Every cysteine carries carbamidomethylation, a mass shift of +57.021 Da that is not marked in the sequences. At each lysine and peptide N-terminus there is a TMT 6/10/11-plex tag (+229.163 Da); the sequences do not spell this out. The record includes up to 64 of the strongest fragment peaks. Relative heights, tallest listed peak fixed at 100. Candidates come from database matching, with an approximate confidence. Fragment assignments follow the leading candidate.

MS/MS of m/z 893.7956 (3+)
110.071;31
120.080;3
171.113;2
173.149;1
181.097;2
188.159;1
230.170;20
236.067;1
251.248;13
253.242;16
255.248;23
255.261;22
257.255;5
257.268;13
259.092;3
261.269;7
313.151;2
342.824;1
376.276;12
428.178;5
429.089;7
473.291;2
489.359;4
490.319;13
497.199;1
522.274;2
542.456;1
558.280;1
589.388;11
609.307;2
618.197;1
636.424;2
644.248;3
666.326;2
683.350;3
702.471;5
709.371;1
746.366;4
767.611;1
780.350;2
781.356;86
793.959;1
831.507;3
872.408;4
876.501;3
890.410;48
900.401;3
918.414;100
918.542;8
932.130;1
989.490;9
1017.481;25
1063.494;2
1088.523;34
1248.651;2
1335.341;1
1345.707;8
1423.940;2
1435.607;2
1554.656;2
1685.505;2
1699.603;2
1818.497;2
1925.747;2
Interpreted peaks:
376.276 → y1 +K
490.319 → y2 +N
589.388 → y3 +V
702.471 → y4 +L
831.507 → y5 +E
918.542 → y6 +S
1248.651 → y9 +TND
1345.707 → y10 +P
522.274 → b2 +YE
609.307 → b3 +S
666.326 → b4 +G
781.356 → b5 +D
918.414 → b6 +H
1017.481 → b7 +V
1088.523 → b8 +A
473.291 → y2-NH3
900.401 → b6-H2O
872.408 → b14-H2O++
989.490 → a7
171.113 → VA internal
313.151 → PTN internal
428.178 → PTND internal
644.248 → PTNDSE internal
110.071 → H immonium
120.080 → F immonium
230.170 → intact tag
Proposed peptide: YESGDHVAVFPTNDSELVNK (99%)
Formula: C113[13C]8H185N27[15N]2O39 | Calculated mass: 2678.3594 Da | Error: +2.1 ppm | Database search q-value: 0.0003

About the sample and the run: Source organism: Cyprinodon variegatus. Sample conditions: run type: fraction series; material: liver; sex: male; TMT mix: 5 ethinyl estradiol 100 ng/L pools and 5 solvent control (DMSO) pools; time: 7 days exposure. Digestion enzyme: trypsin. Analysis was carried out on LTQ Orbitrap Elite.